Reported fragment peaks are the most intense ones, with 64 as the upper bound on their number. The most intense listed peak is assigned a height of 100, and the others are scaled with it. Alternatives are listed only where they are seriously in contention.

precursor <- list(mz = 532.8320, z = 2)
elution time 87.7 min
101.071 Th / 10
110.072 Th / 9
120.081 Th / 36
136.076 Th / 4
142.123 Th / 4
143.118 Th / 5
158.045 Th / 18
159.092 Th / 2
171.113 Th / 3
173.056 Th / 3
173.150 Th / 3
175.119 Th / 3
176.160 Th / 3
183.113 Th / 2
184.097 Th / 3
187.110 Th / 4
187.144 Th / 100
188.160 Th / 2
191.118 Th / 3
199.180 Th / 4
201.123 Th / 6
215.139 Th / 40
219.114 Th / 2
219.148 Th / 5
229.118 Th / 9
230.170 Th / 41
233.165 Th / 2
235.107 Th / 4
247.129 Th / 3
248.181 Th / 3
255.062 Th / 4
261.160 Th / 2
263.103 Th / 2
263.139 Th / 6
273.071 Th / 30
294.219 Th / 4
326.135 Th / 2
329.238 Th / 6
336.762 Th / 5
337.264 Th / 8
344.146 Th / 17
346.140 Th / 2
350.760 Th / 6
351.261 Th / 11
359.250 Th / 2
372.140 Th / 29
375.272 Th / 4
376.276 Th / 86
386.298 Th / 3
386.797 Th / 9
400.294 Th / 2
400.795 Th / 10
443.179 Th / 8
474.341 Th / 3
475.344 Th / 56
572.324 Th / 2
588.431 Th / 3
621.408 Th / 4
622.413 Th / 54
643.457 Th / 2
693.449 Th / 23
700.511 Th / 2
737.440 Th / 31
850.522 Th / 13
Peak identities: 376.276 -> y1 +K(tmt); 475.344 -> y2 +V; 622.413 -> y3 +F; 737.440 -> y4 +D; 850.522 -> y5 +I; 215.139 -> b2 +TL; 359.250 -> y1-NH3; 187.144 -> a2; 201.123 -> internal-ID-CO; 229.118 -> internal-ID; 235.107 -> internal-DF-CO; 263.103 -> internal-DF; 120.081 -> immonium F; 230.170 -> cleaved tag
Sequences that fit: {"TLIDFVK(tmt)": "98%"}
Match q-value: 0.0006 | Precursor neutral mass: 1063.649 Da | Stretches of unproven order: T1-L2

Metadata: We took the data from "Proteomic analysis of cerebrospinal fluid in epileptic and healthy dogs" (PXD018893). The sample comes from Canis lupus familiaris. Sample conditions: material: cerebrospinal fluid. Enzymatic digestion was performed using trypsin. Instrument: Q Exactive Plus.